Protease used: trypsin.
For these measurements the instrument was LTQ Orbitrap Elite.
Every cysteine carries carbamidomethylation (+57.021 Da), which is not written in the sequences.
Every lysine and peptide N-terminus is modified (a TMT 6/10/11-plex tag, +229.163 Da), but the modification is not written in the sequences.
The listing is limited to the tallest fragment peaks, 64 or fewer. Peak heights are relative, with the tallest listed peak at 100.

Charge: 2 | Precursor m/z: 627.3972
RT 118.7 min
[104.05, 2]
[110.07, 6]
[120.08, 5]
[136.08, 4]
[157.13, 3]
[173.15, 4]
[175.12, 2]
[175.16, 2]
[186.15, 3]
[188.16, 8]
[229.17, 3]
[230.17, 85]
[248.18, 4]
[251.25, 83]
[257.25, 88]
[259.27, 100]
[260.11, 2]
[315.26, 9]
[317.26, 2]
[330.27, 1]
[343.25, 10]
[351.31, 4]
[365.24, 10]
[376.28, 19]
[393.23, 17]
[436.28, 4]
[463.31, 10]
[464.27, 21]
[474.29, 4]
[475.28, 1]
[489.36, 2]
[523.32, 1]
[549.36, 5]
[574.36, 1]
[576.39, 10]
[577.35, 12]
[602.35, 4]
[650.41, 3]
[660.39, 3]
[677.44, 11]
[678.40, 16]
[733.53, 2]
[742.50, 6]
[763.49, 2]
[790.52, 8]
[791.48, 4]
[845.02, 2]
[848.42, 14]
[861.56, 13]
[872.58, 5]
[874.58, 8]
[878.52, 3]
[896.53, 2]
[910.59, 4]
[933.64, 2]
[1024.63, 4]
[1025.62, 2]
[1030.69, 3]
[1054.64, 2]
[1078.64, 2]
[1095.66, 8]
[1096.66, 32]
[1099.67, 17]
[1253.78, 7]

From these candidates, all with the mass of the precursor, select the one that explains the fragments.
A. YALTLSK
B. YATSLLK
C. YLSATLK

It is A, YALTLSK.

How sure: near certain
Peaks accounted for:
ion	m/z
y1	376.28
y2	463.31
y3	576.39
y4	677.44
y5	790.52
y6	861.56
b1	393.23
b2	464.27
b3	577.35
b4	678.40
b5	791.48
b6	878.52
b4-H2O	660.39
a1	365.24
a2	436.28
a3	549.36
a4	650.41
a5	763.49
parent	1253.78
Y immonium	136.08
intact tag	230.17